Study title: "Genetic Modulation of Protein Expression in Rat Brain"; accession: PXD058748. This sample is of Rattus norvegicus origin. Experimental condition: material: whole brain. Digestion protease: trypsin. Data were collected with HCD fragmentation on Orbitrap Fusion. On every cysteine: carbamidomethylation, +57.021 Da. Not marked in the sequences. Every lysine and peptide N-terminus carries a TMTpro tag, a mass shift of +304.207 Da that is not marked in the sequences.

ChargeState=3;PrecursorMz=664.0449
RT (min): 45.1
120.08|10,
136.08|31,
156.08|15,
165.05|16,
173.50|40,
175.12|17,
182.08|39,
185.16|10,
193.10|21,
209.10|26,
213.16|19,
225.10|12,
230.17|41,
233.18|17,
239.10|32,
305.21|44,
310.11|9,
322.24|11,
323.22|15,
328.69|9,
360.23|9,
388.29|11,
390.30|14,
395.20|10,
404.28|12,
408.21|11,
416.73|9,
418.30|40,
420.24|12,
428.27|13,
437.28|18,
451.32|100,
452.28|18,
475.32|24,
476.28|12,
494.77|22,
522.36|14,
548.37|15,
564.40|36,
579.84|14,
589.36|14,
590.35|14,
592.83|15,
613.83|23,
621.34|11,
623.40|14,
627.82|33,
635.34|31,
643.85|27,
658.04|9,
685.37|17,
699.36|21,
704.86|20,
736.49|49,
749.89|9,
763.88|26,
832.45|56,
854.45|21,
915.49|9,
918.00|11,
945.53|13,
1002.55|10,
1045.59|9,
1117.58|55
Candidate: LGNQDLGDHATLK (99%)
PTMs: only the fixed ones | Molecular formula: C74[13C]14H146N20[15N]4O27 | Monoisotopic mass: 1989.1140 Da | Mass error: -0.6 ppm | Order taken from the database: Q4-D5, A10-T11
What each peak is: {"451.32": "y1", "832.45": "b5", "1117.58": "b8", "736.49": "y4", "305.21": "cleaved tag", "418.30": "b1", "564.40": "y2", "627.82": "b9²⁺", "209.10": "internal HA", "475.32": "b2", "704.86": "b11-H2O²⁺", "437.28": "y5²⁺", "589.36": "b3", "390.30": "a1", "579.84": "y8²⁺", "428.27": "y5-H2O²⁺", "945.53": "b6", "1002.55": "b7", "749.89": "y11-NH3²⁺", "1045.59": "y7", "310.11": "internal GDH", "658.04": "prec-H2O³⁺"}